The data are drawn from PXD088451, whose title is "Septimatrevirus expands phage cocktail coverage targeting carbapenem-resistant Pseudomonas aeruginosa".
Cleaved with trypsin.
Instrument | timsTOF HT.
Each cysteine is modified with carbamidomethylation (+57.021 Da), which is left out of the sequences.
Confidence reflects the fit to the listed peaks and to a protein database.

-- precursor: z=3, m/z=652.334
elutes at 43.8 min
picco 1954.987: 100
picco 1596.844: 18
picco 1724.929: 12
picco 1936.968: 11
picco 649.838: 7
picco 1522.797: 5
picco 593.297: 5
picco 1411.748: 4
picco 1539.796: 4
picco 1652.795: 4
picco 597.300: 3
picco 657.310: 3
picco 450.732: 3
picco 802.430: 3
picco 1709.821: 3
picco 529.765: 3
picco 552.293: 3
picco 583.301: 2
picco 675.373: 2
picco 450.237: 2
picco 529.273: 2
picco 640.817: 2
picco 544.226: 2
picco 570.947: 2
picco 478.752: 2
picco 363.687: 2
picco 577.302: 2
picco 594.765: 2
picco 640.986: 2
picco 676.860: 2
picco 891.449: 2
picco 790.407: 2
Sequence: DDKGQLLGATGHSVSGEGVK [99%]
PTMs: none | Backbone bonds with an ion: 13 of 19 | Observed mass: 1953.980 Da | Residues whose order the peaks leave open: G8-A9, V14-E17, V19-K20
Labelled peaks: 450.24 -> y9++, 478.75 -> y10++, 529.27 -> y11++, 544.23 -> b5+, 593.30 -> y13++, 597.30 -> b12++, 640.82 -> b13++, 649.84 -> y14++, 657.31 -> b6+, 675.37 -> y7+, 790.41 -> y17-NH3++, 1411.75 -> y15+, 1522.80 -> y16-NH3+, 1539.80 -> y16+, 1596.84 -> y17+, 1652.80 -> b17+, 1709.82 -> b18+, 1724.93 -> y18+, 1954.99 -> p+